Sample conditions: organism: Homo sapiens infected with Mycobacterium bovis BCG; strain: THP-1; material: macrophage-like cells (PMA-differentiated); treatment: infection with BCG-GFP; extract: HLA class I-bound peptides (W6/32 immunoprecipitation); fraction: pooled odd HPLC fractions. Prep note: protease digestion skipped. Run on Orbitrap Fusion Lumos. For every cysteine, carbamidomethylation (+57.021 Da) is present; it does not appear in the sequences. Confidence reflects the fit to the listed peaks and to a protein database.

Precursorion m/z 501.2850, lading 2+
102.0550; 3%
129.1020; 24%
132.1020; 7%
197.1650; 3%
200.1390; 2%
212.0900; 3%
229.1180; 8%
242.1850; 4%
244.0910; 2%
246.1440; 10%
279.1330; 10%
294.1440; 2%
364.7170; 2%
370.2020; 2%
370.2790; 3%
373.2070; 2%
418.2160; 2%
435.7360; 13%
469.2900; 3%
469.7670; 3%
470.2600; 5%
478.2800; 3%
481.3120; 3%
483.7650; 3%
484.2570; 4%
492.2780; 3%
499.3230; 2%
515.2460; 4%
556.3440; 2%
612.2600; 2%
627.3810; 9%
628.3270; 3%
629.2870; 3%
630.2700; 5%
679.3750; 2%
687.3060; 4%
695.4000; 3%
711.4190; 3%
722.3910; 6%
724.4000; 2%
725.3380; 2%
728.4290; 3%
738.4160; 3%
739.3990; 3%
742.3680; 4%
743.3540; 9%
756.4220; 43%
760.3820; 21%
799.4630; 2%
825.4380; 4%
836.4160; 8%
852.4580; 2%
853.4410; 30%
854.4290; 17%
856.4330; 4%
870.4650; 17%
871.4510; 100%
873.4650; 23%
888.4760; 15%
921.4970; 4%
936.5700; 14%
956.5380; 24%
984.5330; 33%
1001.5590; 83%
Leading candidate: KLKEGAENL (prob. 50%) or KIKEGAENL (prob. 50%)
Precursor neutral mass: 1000.555 Da
Fragment annotation, assuming the first: 132.10 -> y1 | 246.14 -> y2 | 760.38 -> y7 | 873.47 -> y8 | 242.19 -> b2 | 370.28 -> b3 | 499.32 -> b4 | 556.34 -> b5 | 627.38 -> b6 | 756.42 -> b7 | 870.47 -> b8 | 435.74 -> b8^2+ | 229.12 -> y2-NH3 | 742.37 -> y7-H2O | 743.35 -> y7-NH3 | 856.43 -> y8-NH3 | 481.31 -> b4-H2O | 738.42 -> b7-H2O | 739.40 -> b7-NH3 | 370.20 -> b7-NH3^2+ | 852.46 -> b8-H2O | 853.44 -> b8-NH3 | 728.43 -> a7 | 492.28 -> parent-H2O^2+ | 1001.56 -> parent | 102.06 -> imm(E)